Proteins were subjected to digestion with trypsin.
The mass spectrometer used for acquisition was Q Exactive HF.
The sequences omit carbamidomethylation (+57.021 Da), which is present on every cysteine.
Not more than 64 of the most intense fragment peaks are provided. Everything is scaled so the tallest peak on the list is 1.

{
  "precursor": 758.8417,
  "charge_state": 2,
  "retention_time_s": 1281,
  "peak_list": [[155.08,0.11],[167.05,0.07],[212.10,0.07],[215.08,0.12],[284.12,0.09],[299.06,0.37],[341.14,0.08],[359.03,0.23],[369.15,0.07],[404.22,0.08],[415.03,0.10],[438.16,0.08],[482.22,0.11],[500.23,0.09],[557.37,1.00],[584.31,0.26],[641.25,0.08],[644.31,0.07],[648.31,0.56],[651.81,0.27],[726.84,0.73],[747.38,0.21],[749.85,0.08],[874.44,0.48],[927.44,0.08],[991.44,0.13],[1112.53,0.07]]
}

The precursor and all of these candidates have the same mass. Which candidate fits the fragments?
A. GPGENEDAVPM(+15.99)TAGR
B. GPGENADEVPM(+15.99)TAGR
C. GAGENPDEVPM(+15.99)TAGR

Answer: B
The b and y ion matches total 6 for A, 8 for B and 5 for C.

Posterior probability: 99%
Fragment assignments:
155.08 b(2)
212.10 b(3)
284.12 int(PGE)
341.14 b(4)
404.22 y(4)
438.16 b(5)-NH3
584.31 y(6)-CH4SO
641.25 b(7)
648.31 y(6)
726.84 p-CH4SO++
747.38 y(7)
991.44 y(9)
1112.53 y(11)-CH4SO